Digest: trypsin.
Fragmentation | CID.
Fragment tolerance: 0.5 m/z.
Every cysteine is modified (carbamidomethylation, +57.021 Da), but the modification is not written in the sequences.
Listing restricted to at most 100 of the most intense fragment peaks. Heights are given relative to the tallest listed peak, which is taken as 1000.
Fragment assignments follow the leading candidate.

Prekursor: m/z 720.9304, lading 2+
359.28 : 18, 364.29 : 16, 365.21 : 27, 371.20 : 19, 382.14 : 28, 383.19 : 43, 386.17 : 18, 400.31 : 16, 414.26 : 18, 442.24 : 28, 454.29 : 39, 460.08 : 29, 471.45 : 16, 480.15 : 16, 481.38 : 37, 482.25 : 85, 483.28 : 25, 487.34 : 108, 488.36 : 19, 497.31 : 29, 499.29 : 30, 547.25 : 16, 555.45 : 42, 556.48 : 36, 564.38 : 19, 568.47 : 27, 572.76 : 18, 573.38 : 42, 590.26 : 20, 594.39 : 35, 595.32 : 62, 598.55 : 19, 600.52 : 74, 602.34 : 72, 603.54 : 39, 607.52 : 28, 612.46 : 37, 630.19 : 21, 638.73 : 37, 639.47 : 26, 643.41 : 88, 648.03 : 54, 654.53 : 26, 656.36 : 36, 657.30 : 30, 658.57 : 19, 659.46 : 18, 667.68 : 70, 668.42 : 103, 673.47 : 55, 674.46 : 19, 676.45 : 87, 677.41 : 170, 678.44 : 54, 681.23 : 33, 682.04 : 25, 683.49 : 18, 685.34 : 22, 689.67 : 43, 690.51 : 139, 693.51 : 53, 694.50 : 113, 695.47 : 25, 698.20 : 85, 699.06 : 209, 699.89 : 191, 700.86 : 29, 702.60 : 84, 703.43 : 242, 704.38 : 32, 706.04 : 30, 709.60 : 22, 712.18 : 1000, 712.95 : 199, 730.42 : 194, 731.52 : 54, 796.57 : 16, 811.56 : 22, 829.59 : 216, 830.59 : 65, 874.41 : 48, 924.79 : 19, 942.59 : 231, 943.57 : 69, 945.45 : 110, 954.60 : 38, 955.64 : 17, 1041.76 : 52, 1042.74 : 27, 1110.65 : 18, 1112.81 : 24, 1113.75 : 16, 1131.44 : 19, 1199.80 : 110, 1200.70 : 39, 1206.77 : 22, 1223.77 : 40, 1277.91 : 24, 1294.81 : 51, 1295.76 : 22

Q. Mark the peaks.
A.
382.14	b4-H2O+
383.19	b4-NH3+
481.38	b5-H2O+
482.25	b5-NH3+
483.28	b5-NH3+ isotope
487.34	y4+
488.36	y4+ isotope
499.29	b5+
594.39	b6-H2O+
595.32	b6-NH3+
602.34	y5+
612.46	b6+
656.36	y6-NH3+
673.47	y6+
674.46	y6+ isotope
693.51	b7-H2O+
694.50	b7-NH3+
695.47	b7-NH3+ isotope
712.18	prec-H2O++
730.42	y7+
731.52	y7+ isotope
829.59	y8+
830.59	y8+ isotope
942.59	y9+
943.57	y9+ isotope
954.60	b10+
955.64	b10+ isotope
1110.65	b11+
1199.80	y12+
1200.70	y12+ isotope
1206.77	b12-NH3+
1223.77	b12+

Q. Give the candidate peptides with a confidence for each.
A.
- QISAVIVGADRIAK	0.99

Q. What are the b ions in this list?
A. b5, b6, b10, b11 and b12.

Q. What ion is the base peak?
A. The ion prec-H2O++ accounts for m/z 712.18: the whole peptide after loss of water.

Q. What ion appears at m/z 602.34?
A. m/z 602.34 is due to y5+, that is, the last 5 residues (DRIAK), charge 1+.

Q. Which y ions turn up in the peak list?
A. y4, y5, y6, y7, y8, y9 and y12.